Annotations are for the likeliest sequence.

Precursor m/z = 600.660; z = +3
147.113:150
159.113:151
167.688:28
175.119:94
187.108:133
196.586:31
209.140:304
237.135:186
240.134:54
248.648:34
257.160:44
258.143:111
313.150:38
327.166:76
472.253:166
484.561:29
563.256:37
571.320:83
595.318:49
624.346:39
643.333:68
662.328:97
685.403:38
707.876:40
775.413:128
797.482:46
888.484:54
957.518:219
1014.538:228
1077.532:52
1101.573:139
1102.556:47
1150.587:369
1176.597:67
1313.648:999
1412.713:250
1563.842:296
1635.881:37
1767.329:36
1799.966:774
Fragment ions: 147.113 = y1, 209.140 = a2, 237.135 = b2, 257.160 = y2-H2O, 258.143 = y2-NH3, 1150.587 = b10, 1313.648 = b11, 1412.713 = b12, 1563.842 = y13, 1799.966 = precursor
Peptide candidates: {"HVDALRESLEYVIQK": "probable"}
Mods: none | Formula: C80H130N22O25 | Theoretical neutral mass: 1798.9577 Da | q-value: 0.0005 | Protein match: DNA polymerase V (CELE_K04C2.2, Q21210) | Residues the ladder does not order: H1-V2, D3-E10, I13-Q14

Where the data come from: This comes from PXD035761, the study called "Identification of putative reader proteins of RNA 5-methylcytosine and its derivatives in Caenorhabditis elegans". The sample comes from Caenorhabditis elegans. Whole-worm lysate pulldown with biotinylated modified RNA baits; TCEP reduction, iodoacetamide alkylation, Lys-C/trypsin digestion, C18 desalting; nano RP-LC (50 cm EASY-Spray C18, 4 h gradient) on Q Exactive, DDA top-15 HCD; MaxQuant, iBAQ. Experimental condition: material: whole worm lysate, RNA bait pulldown; time: gravid adult; medium: NGM plates with E. coli HB101. The proteins had been digested by trypsin. These spectra were measured on Q Exactive. Fragment m/z values are singly charged equivalents where a charge could be assigned, and as recorded otherwise.